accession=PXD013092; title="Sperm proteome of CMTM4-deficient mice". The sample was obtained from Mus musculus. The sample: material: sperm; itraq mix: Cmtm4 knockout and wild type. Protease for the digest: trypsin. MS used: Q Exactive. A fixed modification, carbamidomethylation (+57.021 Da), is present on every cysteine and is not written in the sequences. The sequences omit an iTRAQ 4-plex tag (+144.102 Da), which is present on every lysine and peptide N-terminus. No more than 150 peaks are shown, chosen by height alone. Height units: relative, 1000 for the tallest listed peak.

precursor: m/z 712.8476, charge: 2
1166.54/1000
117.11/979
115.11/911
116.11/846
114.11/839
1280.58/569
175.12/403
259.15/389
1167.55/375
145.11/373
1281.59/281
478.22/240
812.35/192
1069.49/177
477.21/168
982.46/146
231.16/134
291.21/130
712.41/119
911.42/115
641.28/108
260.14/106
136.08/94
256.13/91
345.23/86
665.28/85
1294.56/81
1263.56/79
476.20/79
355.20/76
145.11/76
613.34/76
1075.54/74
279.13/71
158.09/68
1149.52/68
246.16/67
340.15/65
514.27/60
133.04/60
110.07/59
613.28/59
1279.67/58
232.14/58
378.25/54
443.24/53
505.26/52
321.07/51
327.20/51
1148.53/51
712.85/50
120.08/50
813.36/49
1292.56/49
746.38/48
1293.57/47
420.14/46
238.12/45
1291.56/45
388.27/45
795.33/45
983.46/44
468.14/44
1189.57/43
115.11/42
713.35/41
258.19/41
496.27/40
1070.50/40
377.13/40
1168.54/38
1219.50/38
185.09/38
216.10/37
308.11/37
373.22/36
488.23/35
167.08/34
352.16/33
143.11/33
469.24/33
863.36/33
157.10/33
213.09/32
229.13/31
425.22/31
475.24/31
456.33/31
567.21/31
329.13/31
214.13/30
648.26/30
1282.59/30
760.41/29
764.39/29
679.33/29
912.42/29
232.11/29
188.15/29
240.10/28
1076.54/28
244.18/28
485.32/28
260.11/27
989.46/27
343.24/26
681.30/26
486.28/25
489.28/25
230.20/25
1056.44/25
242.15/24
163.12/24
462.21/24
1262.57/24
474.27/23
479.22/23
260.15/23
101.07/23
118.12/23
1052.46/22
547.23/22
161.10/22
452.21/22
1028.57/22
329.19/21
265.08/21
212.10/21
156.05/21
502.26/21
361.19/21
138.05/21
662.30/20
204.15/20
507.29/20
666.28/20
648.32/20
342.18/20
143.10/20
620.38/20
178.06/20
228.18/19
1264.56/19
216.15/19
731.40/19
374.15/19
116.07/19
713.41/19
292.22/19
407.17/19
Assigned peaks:
- y1 +R, 175.12
- y2 +A, 246.16
- y3 +V, 345.23
- y4 +C, 505.26
- y5 +C, 665.28
- y6 +F, 812.35
- y7 +V, 911.42
- y8 +A, 982.46
- y9 +S, 1069.49
- y10 +P, 1166.54
- b1 +N, 259.15
- b3 +PS, 443.24
- b4 +A, 514.27
- b5 +V, 613.34
- b6 +F, 760.41
- y1-NH3, 158.09
- y2-NH3, 229.13
- y4-NH3, 488.23
- y5-NH3, 648.26
- y6-NH3, 795.33
- y9-NH3, 1052.46
- y10-H2O, 1148.53
- y10-NH3, 1149.52
- b3-H2O, 425.22
- b4-H2O, 496.27
- a1, 231.16
- a4, 486.28
- p^2, 712.85
- internal PS-CO, 157.10
- internal PS-H2O, 167.08
- internal PS, 185.09
- internal CV-CO, 232.11
- internal PSA-H2O, 238.12
- internal PSA, 256.13
- internal CV, 260.11
- internal FC, 308.11
- internal CC, 321.07
- internal PSAV, 355.20
- internal VFC, 407.17
- internal CCV, 420.14
- internal FCC, 468.14
- internal PSAVF, 502.26
- internal VFCC, 567.21
- internal PSAVFC, 662.30
- Imm-F, 120.08
- Imm-C(cam), 133.04
- cleaved tag, 145.11
- reporter ion, 114.11
- reporter ion, 115.11
- reporter ion, 115.11
- reporter ion, 116.11
- reporter ion, 117.11
- reporter ion isotope, 118.12
- b1 isotope, 260.15
- y5 isotope, 666.28
- p^2 isotope, 713.35
- y6 isotope, 813.36
- y7 isotope, 912.42
- y8 isotope, 983.46
- y9 isotope, 1070.50
- y10 isotope, 1167.55
- y10 2nd isotope, 1168.54
Suggested sequence: NPSAVFCCVAR
Match confidence: 0.99
Other possibilities: none found
PTMs: only the fixed ones; Chemical formula: C57[13C]3H97N18[15N]O17S2; Monoisotopic mass: 1423.6822 Da; Precursor mass error: -1.1 ppm; Matched intensity: 67%; Backbone bonds with an ion: 10 of 10; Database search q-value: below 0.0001; Taxon: Mus musculus; Measured neutral mass: 1423.681 Da; Order not shown by the fragments: none